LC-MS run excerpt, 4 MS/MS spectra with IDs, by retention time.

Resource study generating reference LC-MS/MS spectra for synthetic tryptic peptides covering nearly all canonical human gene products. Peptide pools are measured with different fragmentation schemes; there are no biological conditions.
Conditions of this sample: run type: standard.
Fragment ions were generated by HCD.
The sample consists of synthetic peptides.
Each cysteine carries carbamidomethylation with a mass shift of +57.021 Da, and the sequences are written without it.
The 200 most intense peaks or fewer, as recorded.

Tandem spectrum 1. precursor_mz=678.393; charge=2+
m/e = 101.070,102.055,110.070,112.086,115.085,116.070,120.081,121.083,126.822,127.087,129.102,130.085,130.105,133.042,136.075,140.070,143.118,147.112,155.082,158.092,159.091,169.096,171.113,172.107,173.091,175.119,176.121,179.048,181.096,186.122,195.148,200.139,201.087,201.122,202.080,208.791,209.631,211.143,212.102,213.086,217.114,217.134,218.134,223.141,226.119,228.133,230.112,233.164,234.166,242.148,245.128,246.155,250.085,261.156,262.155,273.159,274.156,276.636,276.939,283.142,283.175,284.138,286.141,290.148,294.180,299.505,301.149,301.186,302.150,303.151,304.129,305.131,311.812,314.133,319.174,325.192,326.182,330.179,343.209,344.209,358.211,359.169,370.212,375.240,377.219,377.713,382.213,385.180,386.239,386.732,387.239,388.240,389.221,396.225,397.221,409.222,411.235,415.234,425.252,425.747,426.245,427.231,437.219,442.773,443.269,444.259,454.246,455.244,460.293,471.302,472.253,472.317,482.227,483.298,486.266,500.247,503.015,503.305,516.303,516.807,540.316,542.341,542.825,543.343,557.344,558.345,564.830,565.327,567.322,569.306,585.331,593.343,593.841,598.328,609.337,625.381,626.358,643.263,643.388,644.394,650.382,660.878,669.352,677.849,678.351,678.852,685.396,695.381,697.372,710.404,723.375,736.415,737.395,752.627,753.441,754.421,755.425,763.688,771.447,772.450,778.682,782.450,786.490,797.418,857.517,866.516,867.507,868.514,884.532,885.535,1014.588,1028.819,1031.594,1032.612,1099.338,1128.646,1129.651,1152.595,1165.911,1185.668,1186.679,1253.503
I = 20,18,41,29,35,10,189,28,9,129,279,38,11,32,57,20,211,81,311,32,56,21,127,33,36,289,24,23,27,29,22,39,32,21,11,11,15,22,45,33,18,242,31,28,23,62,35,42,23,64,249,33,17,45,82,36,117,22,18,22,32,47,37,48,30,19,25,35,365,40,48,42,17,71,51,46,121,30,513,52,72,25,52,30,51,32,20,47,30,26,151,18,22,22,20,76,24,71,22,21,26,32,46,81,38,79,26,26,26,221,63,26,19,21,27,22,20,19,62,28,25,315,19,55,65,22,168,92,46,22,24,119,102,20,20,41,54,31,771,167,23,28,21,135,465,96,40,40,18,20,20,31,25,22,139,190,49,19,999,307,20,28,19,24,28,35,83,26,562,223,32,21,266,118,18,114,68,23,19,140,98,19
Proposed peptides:
1. GLGPFLQTAKPAR	99%
Fragment ions: Q immonium = 101.070, R-NH3 immonium = 112.086, F immonium = 120.081, F immonium isotope = 121.083, internal GP-CO = 127.087, a2 = 143.118, internal GP = 155.082, y1-NH3 = 158.092, internal PA = 169.096, b2 = 171.113, internal TA = 173.091, y1 = 175.119, y1 isotope = 176.121, a3 = 200.139, internal QT-H2O = 212.102, internal PF-CO = 217.134, b3 = 228.133, internal QT = 230.112, internal LQ = 242.148, internal PF = 245.128, y2 = 246.155, internal QTA-H2O = 283.142, internal TAK-H2O = 283.175, internal QTA = 301.149, internal TAK = 301.186, internal GPF = 302.150, internal GPF isotope = 303.151, b4 = 325.192, y3-NH3 = 326.182, y3 = 343.209, y3 isotope = 344.209, internal PFL = 358.211, y7-H2O++ = 377.219, y7-NH3++ = 377.713, internal FLQ = 389.221, internal LGPF = 415.234, y8++ = 442.773, a5 = 444.259, b5-H2O = 454.246, y4 = 471.302, b5 = 472.253, y9++ = 516.303, y9++ isotope = 516.807, y5 = 542.341, y5 isotope = 543.343, a6 = 557.344, a6 isotope = 558.345, y10++ = 564.830, y10++ isotope = 565.327, b6-H2O = 567.322, b6 = 585.331, y11++ = 593.343, y11++ isotope = 593.841, y6-H2O = 625.381, y6-NH3 = 626.358, y6 = 643.388, y6 isotope = 644.394, b7-H2O = 695.381, y7-H2O = 753.441, y7-NH3 = 754.421, y7-NH3 isotope = 755.425, y7 = 771.447, y7 isotope = 772.450, b8-NH3 = 797.418, y8-H2O = 866.516, y8-NH3 = 867.507, y8-NH3 isotope = 868.514, y8 = 884.532, y8 isotope = 885.535, y9-NH3 = 1014.588, y9 = 1031.594, y10 = 1128.646, y10 isotope = 1129.651, y11 = 1185.668, y11 isotope = 1186.679

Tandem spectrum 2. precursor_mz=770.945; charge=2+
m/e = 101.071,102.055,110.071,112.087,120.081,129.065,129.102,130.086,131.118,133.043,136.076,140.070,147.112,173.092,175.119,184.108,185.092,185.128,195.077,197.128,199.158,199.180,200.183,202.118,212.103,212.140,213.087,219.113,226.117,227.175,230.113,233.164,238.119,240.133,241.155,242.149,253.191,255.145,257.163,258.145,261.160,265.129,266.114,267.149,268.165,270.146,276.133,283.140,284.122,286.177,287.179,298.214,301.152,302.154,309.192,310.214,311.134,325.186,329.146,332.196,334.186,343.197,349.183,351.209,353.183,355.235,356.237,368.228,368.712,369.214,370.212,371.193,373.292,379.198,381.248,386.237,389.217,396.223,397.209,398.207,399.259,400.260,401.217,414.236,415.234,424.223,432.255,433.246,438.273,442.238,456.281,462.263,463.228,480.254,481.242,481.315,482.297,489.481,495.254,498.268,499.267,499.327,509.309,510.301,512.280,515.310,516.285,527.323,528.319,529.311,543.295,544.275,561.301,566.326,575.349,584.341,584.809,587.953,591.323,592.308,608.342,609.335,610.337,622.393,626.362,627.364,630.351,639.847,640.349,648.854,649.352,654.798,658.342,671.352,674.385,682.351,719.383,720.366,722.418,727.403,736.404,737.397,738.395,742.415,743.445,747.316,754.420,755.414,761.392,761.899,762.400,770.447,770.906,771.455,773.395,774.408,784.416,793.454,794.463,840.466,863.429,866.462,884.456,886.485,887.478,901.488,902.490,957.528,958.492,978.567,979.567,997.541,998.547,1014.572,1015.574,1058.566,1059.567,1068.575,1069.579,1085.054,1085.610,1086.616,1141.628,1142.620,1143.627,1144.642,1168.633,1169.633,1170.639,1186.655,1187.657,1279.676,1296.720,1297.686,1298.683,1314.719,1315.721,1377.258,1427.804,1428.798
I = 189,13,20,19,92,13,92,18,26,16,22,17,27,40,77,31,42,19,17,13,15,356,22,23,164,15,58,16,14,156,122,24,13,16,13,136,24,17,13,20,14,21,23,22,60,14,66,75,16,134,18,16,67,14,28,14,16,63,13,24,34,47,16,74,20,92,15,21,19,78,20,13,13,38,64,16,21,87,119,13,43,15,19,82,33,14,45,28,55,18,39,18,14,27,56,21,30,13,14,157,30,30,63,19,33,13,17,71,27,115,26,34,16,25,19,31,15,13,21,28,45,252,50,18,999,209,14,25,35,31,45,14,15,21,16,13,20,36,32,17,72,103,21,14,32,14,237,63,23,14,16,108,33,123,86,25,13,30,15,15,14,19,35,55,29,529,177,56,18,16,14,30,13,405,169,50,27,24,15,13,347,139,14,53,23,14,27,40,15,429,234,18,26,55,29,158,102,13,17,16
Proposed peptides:
1. LLQTALFQPPREK	99%
Fragment ions: Q immonium = 101.071, E immonium = 102.055, R-NH3 immonium = 112.087, F immonium = 120.081, y1-H2O = 129.102, y1-NH3 = 130.086, y1 = 147.112, internal TA = 173.092, internal AL = 185.128, a2 = 199.180, a2 isotope = 200.183, internal QT-CO = 202.118, internal QT-H2O = 212.103, internal QP = 226.117, b2 = 227.175, internal QT = 230.113, internal LF-CO = 233.164, internal LQ = 242.149, y2-H2O = 258.145, internal LF = 261.160, internal TAL-H2O = 268.165, internal FQ = 276.133, internal QTA-H2O = 283.140, internal TAL = 286.177, internal TAL isotope = 287.179, internal QTA = 301.152, internal QTA isotope = 302.154, internal LQT-H2O = 325.186, internal ALF = 332.196, internal LQT = 343.197, b3 = 355.235, b3 isotope = 356.237, y6-H2O++ = 368.712, internal LFQ = 389.217, internal LQTA = 414.236, y3-NH3 = 415.234, y3 = 432.255, internal TALF = 433.246, b4-H2O = 438.273, y7-H2O++ = 442.238, b4 = 456.281, internal PPRE = 480.254, a5 = 499.327, b5-H2O = 509.309, y4-NH3 = 512.280, b5 = 527.323, y4 = 529.311, y5-NH3 = 609.335, y5-NH3 isotope = 610.337, b6-H2O = 622.393, y5 = 626.362, y5 isotope = 627.364, y11-H2O++ = 648.854, y11-NH3++ = 649.352, y6-H2O = 736.404, y6-NH3 = 737.397, y6-NH3 isotope = 738.395, y6 = 754.420, y7-NH3 = 884.456, y7 = 901.488, y7 isotope = 902.490, y8-NH3 = 997.541, y8-NH3 isotope = 998.547, y8 = 1014.572, y8 isotope = 1015.574, y9-NH3 = 1068.575, y9-NH3 isotope = 1069.579, y9 = 1085.610, y9 isotope = 1086.616, y10-H2O = 1168.633, y10-NH3 = 1169.633, y10-NH3 isotope = 1170.639, y10 = 1186.655, y10 isotope = 1187.657, y11-H2O = 1296.720, y11-NH3 = 1297.686, y11-NH3 isotope = 1298.683, y11 = 1314.719, y11 isotope = 1315.721, y12 = 1427.804, y12 isotope = 1428.798

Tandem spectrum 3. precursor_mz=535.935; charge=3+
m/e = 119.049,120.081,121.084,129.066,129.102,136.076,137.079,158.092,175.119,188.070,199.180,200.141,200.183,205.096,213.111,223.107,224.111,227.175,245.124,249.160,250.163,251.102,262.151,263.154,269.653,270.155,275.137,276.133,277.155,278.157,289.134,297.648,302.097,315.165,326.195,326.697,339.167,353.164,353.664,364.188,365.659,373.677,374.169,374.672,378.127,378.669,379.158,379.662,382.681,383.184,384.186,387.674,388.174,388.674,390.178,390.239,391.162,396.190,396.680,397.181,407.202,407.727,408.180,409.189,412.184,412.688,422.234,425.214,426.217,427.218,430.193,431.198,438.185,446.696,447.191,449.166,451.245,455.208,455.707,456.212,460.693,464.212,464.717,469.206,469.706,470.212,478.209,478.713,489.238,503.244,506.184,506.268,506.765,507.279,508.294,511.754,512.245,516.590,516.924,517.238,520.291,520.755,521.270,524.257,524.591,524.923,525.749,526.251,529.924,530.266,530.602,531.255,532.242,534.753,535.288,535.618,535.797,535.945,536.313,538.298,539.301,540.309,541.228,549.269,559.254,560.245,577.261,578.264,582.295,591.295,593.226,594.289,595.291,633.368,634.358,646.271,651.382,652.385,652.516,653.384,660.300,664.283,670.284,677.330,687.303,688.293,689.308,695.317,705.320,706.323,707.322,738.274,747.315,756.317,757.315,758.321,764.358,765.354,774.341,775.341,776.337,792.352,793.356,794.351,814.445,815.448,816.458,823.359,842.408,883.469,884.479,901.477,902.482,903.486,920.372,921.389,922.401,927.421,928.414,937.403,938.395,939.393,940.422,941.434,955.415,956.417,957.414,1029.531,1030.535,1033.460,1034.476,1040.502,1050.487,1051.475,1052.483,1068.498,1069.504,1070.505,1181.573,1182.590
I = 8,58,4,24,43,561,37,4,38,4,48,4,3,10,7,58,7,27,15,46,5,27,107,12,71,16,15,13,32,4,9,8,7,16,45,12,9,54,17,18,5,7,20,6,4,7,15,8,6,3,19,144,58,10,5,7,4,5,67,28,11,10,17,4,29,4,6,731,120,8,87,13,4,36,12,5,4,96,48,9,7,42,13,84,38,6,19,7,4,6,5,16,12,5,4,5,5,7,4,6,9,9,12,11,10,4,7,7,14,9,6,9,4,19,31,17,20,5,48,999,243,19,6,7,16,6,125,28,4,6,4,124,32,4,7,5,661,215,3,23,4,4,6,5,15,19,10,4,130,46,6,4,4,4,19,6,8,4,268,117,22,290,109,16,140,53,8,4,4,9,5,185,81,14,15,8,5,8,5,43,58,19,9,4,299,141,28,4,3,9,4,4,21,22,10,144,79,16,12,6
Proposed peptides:
1. KADDFQSYLLYSR	99%
Fragment ions: F immonium = 120.081, F immonium isotope = 121.084, Y immonium = 136.076, Y immonium isotope = 137.079, y1-NH3 = 158.092, y1 = 175.119, internal LL-CO = 199.180, b2 = 200.141, internal LL-CO isotope = 200.183, y3++ = 213.111, internal SY-CO = 223.107, internal SY-CO isotope = 224.111, internal LL = 227.175, y2-NH3 = 245.124, internal YL-CO = 249.160, internal YL-CO isotope = 250.163, internal SY = 251.102, y2 = 262.151, y2 isotope = 263.154, y4++ = 269.653, y4++ isotope = 270.155, internal FQ = 276.133, internal YL = 277.155, internal YL isotope = 278.157, b5++ = 289.134, internal ADD = 302.097, b3 = 315.165, y5++ = 326.195, y5++ isotope = 326.697, b6++ = 353.164, b6++ isotope = 353.664, internal SYL = 364.188, internal DDF = 378.127, internal QSY = 379.158, b7-H2O++ = 387.674, b7-H2O++ isotope = 388.174, b7-H2O++ 2nd isotope = 388.674, internal YLL = 390.239, internal DFQ = 391.162, b7++ = 396.680, b7++ isotope = 397.181, y3-H2O = 407.202, y6++ = 407.727, b4-H2O = 412.184, y3 = 425.214, y3 isotope = 426.217, y3 2nd isotope = 427.218, b4 = 430.193, b4 isotope = 431.198, internal ADDF = 449.166, y7++ = 451.245, b8-H2O++ = 469.206, b8-H2O++ isotope = 469.706, b8-H2O++ 2nd isotope = 470.212, b8++ = 478.209, b8++ isotope = 478.713, internal DDFQ = 506.184, y8-H2O++ = 506.268, y8-H2O++ isotope = 506.765, y4-H2O = 520.291, y4-NH3 = 521.270, b9-H2O++ = 525.749, b9-H2O++ isotope = 526.251, y4 = 538.298, y4 isotope = 539.301, y4 2nd isotope = 540.309, a5 = 549.269, b5-H2O = 559.254, b5 = 577.261, b5 isotope = 578.264, b10-H2O++ = 582.295, b10++ = 591.295, y5-H2O = 633.368, y5-NH3 = 634.358, y5 = 651.382, y5 isotope = 652.385, y5 2nd isotope = 653.384, b6-H2O = 687.303, b6-NH3 = 688.293, y11-NH3++ = 695.317, b6 = 705.320, b6 isotope = 706.323, b6 2nd isotope = 707.322, a7 = 764.358, a7 isotope = 765.354, b7-H2O = 774.341, b7-H2O isotope = 775.341, b7 = 792.352, b7 isotope = 793.356, y6 = 814.445, y6 isotope = 815.448, y6 2nd isotope = 816.458, y7-H2O = 883.469, y7-H2O isotope = 884.479, y7 = 901.477, y7 isotope = 902.482, y7 2nd isotope = 903.486, a8 = 927.421, b8-H2O = 937.403, b8-NH3 = 938.395, b8-NH3 isotope = 939.393, b8 = 955.415, b8 isotope = 956.417, b8 2nd isotope = 957.414, y8 = 1029.531, y8 isotope = 1030.535, a9 = 1040.502, b9-H2O = 1050.487, b9-NH3 = 1051.475, b9-NH3 isotope = 1052.483, b9 = 1068.498, b9 isotope = 1069.504, b9 2nd isotope = 1070.505, b10 = 1181.573

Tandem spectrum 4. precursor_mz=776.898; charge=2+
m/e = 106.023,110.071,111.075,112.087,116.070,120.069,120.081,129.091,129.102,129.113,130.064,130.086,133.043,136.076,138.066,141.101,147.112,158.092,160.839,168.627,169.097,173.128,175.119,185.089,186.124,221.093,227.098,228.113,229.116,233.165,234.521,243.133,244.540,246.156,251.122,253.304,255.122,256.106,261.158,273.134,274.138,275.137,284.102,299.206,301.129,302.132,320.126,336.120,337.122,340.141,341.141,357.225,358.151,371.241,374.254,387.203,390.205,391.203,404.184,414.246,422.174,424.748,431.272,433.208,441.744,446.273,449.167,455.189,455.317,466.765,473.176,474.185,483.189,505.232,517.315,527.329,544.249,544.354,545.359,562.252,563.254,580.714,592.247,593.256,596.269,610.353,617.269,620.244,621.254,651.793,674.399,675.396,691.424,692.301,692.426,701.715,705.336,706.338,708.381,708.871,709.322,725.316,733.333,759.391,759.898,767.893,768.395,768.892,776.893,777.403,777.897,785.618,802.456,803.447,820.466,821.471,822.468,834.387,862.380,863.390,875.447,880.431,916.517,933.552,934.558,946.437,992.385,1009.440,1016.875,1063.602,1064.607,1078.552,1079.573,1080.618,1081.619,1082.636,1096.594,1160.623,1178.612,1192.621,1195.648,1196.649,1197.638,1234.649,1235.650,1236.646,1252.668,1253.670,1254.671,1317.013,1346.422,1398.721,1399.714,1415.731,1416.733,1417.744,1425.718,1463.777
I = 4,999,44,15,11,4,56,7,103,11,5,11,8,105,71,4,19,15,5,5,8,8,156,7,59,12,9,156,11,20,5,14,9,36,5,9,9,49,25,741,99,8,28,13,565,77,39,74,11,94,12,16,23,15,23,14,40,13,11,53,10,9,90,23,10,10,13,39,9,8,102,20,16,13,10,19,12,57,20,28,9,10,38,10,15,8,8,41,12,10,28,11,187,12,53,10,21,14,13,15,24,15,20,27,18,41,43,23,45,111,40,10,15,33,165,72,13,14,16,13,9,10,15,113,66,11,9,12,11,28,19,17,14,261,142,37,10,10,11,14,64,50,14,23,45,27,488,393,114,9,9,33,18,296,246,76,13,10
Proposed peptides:
1. HYGDFIEFLGKAR	99%
Fragment ions: H immonium = 110.071, H immonium isotope = 111.075, R-NH3 immonium = 112.087, F immonium = 120.081, R immonium = 129.113, Y immonium = 136.076, y1-NH3 = 158.092, y1 = 175.119, internal GK = 186.124, internal YG = 221.093, internal FI-CO = 233.165, internal IE = 243.133, y2 = 246.156, internal FI = 261.158, a2 = 273.134, a2 isotope = 274.138, internal LGK = 299.206, b2 = 301.129, b2 isotope = 302.132, internal GDF = 320.126, internal YGD = 336.120, internal YGD isotope = 337.122, b3-H2O = 340.141, b3-H2O isotope = 341.141, y3-NH3 = 357.225, b3 = 358.151, y3 = 374.254, internal FIE = 390.205, y4-NH3 = 414.246, y4 = 431.272, internal GDFI = 433.208, internal FLGK = 446.273, b4 = 473.176, internal YGDF = 483.189, internal DFIE = 505.232, y5-NH3 = 527.329, y5 = 544.354, y5 isotope = 545.359, a5 = 592.247, a5 isotope = 593.256, b5 = 620.244, y6-NH3 = 674.399, y6 = 691.424, y6 isotope = 692.426, a6 = 705.336, a6 isotope = 706.338, b6 = 733.333, p-H2O++ = 767.893, p-H2O++ isotope = 768.395, p-H2O++ 2nd isotope = 768.892, p++ = 776.893, y7-H2O = 802.456, y7-NH3 = 803.447, y7 = 820.466, y7 isotope = 821.471, y7 2nd isotope = 822.468, b7 = 862.380, b7 isotope = 863.390, y8-NH3 = 916.517, y8 = 933.552, y8 isotope = 934.558, b8 = 1009.440, y9-NH3 = 1063.602, y9-NH3 isotope = 1064.607, y9 = 1080.618, y9 isotope = 1081.619, y10-NH3 = 1178.612, y10 = 1195.648, y10 isotope = 1196.649, y11-H2O = 1234.649, y11-NH3 = 1235.650, y11-NH3 isotope = 1236.646, y11 = 1252.668, y11 isotope = 1253.670, y11 2nd isotope = 1254.671, y12 = 1415.731, y12 isotope = 1416.733, y12 2nd isotope = 1417.744